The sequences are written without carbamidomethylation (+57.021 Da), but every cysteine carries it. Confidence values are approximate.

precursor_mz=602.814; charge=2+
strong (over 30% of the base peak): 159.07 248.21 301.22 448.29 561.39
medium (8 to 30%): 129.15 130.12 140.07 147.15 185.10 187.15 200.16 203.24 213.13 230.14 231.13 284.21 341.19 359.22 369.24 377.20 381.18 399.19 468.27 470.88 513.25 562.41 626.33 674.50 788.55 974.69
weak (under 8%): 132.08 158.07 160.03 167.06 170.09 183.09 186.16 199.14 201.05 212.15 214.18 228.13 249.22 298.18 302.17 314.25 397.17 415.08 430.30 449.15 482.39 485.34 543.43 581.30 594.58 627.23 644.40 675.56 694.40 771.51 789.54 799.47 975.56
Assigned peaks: 147.15 y1+ +K; 248.21 y2+ +T; 377.20 y3+ +E; 448.29 y4+ +A; 561.39 y5+ +I; 674.50 y6+ +I; 788.55 y7+ +N; 974.69 y8+ +W; 231.13 b2+ +ET; 644.40 b5+ +WNI; 129.15 y1-H2O+; 130.12 y1-NH3+; 230.14 y2-H2O+; 359.22 y3-H2O+; 430.30 y4-H2O+; 543.43 y5-H2O+; 771.51 y7-NH3+; 213.13 b2-H2O+; 399.19 b3-H2O+; 513.25 b4-H2O+; 626.33 b5-H2O+; 203.24 a2+; 159.07 Imm-W; 449.15 y4+ isotope; 562.41 y5+ isotope; 675.56 y6+ isotope; 789.54 y7+ isotope; 975.56 y8+ isotope
Possible identities:
* ETWNIIAETK, almost certain, 99%
Modifications: none
Formula: C54H85N13O18
Monoisotopic mass: 1203.6136 Da
Intensity explained: 65%
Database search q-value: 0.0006
Protein match: Peptide hydrolase (FOXG_02417, A0A0J9UEX1)
Protein positions: 243-252
Organism: Fusarium oxysporum
Order not shown by the fragments: E1-T2

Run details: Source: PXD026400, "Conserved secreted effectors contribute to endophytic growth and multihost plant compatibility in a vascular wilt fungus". Species of origin: Fusarium oxysporum f. sp. lycopersici 4287. Sample details: strain: 4287; extract: secreted proteins, 3 kDa cutoff concentrate, in-gel trypsin digest. For digestion, trypsin was used. Instrument = LTQ Orbitrap Elite. MS2 resolution: low (0.5 m/z tolerance).